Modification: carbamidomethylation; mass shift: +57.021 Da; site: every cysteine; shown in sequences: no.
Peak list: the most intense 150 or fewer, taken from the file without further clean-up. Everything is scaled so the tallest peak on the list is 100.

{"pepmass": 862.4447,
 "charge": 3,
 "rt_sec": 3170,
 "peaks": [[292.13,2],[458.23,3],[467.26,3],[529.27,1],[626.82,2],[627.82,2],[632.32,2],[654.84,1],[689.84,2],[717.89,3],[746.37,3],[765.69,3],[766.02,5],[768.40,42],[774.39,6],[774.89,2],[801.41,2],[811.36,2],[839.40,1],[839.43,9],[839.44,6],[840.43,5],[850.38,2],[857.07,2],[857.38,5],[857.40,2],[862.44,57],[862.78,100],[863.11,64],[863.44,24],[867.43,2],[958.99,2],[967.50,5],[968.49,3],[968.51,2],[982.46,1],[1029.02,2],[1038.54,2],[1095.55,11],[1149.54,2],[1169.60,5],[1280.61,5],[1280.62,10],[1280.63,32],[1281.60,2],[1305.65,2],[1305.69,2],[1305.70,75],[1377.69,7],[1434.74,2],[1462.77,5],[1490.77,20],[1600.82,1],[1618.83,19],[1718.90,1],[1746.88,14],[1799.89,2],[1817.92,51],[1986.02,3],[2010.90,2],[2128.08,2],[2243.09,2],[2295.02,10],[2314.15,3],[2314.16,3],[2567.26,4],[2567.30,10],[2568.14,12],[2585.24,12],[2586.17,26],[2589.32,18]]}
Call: LGGGRPAEEDLGQPIGAQAPAAADAPR
Reliability: 0.99
Modifications: none; Molecular formula: C109H177N35O38; Calculated monoisotopic mass: 2584.2994 Da; Error: +5.0 ppm; Matched intensity: 63%; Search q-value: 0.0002; Measured neutral mass: 2584.312 Da
Matched peaks: 458.23 -> y4, 529.27 -> y5 +A, 768.40 -> y8 +PAA, 839.44 -> y9 +A, 967.50 -> y10 +Q, 1038.54 -> y11 +A, 1305.69 -> y14 +PIG, 1718.90 -> y18, 867.43 -> b9, 982.46 -> b10 +D, 1095.55 -> b11 +L, 1280.62 -> b13 +GQ, 1377.69 -> b14 +P, 1490.77 -> b15 +I, 774.39 -> b16^2 +G, 1618.83 -> b17 +A, 1746.88 -> b18 +Q, 1817.92 -> b19 +A, 1986.02 -> b21 +PA, 1029.02 -> b22^2 +A, 2128.08 -> b23 +A, 2243.09 -> b24 +D, 2314.15 -> b25 +A, 632.32 -> b13-NH3^2, 1600.82 -> b17-H2O, 801.41 -> b17-NH3^2, 1799.89 -> b19-H2O, 1462.77 -> a15, 862.44 -> prec^3, 467.26 -> internal PIGAQ, 774.89 -> b16^2 13C, 862.78 -> prec^3 13C, 863.11 -> prec^3 13C2, 863.44 -> prec^3 13C3

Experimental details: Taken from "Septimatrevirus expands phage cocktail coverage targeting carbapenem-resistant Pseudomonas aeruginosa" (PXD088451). Digested with trypsin. Measurements were performed with timsTOF HT as the instrument.